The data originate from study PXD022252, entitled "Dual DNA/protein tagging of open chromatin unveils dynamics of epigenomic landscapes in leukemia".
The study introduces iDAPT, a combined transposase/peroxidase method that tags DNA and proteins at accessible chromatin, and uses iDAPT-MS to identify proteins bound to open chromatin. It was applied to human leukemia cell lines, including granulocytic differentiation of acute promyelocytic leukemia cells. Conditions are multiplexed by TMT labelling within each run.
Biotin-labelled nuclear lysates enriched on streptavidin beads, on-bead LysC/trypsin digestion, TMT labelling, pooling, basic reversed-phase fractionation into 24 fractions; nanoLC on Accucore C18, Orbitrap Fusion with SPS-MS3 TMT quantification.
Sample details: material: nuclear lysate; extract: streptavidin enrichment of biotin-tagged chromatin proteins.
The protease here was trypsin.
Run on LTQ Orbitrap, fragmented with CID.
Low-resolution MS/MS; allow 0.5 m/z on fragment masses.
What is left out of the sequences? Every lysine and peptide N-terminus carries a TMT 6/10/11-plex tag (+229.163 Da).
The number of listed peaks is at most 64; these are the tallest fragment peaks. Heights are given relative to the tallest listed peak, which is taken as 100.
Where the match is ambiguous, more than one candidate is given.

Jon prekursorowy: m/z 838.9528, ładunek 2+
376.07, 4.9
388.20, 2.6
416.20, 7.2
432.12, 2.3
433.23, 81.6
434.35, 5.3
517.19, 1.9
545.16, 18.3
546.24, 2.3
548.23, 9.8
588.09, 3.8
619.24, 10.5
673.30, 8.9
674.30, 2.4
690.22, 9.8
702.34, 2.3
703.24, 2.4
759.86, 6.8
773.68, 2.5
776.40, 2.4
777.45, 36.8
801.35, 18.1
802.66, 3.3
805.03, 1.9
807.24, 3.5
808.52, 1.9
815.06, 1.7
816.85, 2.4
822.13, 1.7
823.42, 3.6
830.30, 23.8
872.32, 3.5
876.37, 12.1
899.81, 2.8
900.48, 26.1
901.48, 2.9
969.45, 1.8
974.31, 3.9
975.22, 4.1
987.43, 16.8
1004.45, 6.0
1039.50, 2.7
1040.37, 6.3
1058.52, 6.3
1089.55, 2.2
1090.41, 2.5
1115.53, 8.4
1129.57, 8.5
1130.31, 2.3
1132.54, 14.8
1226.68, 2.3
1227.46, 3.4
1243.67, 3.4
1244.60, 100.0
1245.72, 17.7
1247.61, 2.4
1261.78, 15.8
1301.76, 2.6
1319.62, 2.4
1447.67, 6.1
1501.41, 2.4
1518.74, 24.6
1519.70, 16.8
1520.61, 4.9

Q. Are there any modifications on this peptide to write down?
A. No, nothing to report.

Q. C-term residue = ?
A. Residue: lysine (K).

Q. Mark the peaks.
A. y2 at 433.23 | y3 at 548.23 | y4 at 619.24 | y5 at 690.22 | y6 at 777.45 | y7 at 876.37 | y8 at 1004.45 | y9 at 1132.54 | y10 at 1261.78 | b2 at 545.16 | b3 at 673.30 | b4 at 801.35 | b5 at 900.48 | b6 at 987.43 | b7 at 1058.52 | b8 at 1129.57 | b9 at 1244.60 | y9-NH3 at 1115.53 | y10-H2O at 1243.67 | b6-H2O at 969.45 | b9-H2O at 1226.68 | b9-NH3 at 1227.46 | a1 at 388.20 | a2 at 517.19 | y2+i at 434.35 | b2+i at 546.24 | b3+i at 674.30 | b5+i at 901.48 | b9+i at 1245.72

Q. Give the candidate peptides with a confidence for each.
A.
- WEQQVSAADGK, probability 99%

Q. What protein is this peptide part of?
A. BCL-6 corepressor (BCOR, Q6W2J9), residues 1218 to 1228.

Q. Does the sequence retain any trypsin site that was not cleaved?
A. Zero missed sites.